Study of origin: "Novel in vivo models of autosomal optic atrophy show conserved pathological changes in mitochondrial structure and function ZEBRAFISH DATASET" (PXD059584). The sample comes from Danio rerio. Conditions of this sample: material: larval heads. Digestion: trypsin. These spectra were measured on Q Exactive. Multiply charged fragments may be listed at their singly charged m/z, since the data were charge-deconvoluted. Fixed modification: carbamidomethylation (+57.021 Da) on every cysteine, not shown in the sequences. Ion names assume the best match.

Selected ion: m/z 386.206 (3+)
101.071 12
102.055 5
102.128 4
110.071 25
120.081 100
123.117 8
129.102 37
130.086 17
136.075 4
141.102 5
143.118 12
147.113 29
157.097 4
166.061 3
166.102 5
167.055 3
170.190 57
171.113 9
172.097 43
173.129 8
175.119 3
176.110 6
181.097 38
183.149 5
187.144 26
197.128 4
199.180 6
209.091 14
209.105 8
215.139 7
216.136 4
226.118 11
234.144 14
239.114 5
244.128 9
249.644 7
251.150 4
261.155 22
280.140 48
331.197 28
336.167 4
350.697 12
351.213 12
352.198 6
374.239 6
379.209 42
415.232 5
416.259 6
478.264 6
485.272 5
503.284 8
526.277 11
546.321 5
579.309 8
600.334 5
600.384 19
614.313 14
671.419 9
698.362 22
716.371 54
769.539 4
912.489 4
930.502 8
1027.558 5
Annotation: 147.113 y1, 234.144 y2, 331.197 y3, 166.102 y3++, 478.264 y4, 579.309 y5, 716.371 y6, 415.232 y7++, 930.502 y8, 1027.558 y9, 129.102 y1-H2O, 130.086 y1-NH3, 216.136 y2-H2O, 157.097 y3-H2O++, 698.362 y6-H2O, 912.489 y8-H2O, 209.091 b2-H2O, 102.055 a1, 352.198 int TIH, 110.071 immonium H, 120.081 immonium F
Candidate: EPTIHTFPSK (0.99)
Chemical formula: C53H81N13O16 | Calculated mass: 1155.5924 Da | Bonds covered: 9 of 9